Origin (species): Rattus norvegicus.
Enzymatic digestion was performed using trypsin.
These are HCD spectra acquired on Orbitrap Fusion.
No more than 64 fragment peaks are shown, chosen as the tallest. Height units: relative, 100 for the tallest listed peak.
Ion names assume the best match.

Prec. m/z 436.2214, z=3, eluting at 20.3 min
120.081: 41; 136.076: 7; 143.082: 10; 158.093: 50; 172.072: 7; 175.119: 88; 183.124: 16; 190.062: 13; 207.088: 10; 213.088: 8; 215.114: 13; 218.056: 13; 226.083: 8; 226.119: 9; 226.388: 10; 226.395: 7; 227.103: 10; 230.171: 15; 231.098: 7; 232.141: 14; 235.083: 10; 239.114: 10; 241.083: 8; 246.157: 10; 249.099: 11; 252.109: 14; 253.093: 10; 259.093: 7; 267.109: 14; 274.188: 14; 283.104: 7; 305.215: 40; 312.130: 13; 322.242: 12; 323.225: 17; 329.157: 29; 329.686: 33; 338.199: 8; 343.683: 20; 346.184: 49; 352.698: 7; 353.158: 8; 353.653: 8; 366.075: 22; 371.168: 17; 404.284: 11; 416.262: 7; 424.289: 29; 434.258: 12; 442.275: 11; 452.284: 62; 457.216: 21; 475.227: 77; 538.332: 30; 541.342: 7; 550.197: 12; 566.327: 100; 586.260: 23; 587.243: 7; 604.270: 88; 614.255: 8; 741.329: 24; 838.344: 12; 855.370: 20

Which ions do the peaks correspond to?
566.327 is b2, 604.270 is y5, 175.119 is y1, 475.227 is y4, 452.284 is b1, 158.093 is y1-17, 346.184 is y3, 120.081 is imm. F, 305.215 is intact tag, 538.332 is a2, 329.157 is y3-17, 424.289 is a1, 741.329 is y6, 586.260 is y5-18, 457.216 is y4-18, 855.370 is y7, 343.683 is b3-17^2, 371.168 is y6^2, 232.141 is y2, 267.109 is internal HE, 252.109 is internal NH, 215.114 is y2-17, 838.344 is y7-17, 249.099 is internal HE-18, 239.114 is internal HE-28, 241.083 is internal EE-18, 172.072 is internal NG, 587.243 is y5-17, 259.093 is internal EE, 231.098 is internal EE-28

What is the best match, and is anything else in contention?
- [TMTpro]-FNHEENGR | 0.99

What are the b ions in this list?
b1 and b2.

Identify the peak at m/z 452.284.
The signal at m/z 452.284 is annotated b1: the first residue (F), charge 1+.